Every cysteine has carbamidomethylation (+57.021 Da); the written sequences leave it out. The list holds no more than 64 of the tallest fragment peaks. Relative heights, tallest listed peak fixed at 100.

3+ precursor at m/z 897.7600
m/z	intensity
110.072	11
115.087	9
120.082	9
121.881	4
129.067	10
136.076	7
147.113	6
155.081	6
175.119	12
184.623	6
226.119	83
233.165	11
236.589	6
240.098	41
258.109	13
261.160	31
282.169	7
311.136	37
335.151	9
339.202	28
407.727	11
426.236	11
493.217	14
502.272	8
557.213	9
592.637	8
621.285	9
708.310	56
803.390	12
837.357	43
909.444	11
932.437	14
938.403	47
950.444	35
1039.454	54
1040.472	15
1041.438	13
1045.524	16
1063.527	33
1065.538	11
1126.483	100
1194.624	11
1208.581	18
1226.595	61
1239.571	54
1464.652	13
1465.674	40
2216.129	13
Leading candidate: EQAAYHLHIYPQLSTTESQASCR via the M+1 peak
Confidence: very likely, 85%
Competing matches: none found
Matched intensity: 76%; Order taken from the database: E1-Q2, A3-H8, P11-Q12, A20-S21
What each peak is: 110.072 = imm H | 136.076 = imm Y | 175.119 = y_1 | 226.119 = PQ internal | 240.098 = b_2-H2O | 258.109 = b_2 | 311.136 = y_5^2 | 335.151 = y_2 | 339.202 = PQL internal | 426.236 = PQLS internal | 493.217 = y_4 | 621.285 = y_5 | 708.310 = y_6 | 837.357 = y_7 | 932.437 = b_8-H2O | 938.403 = y_8 | 950.444 = b_8 | 1039.454 = y_9 | 1045.524 = b_9-H2O | 1063.527 = b_9 | 1126.483 = y_10 | 1208.581 = b_10-H2O | 1226.595 = b_10 | 1239.571 = y_11 | 1464.652 = y_13

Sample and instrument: Sample: Homo sapiens. Sample details: strain: HEK293T; material: cells; method: Q Exactive, data-dependent MS/MS. Proteolysis: trypsin. Frag. method: HCD.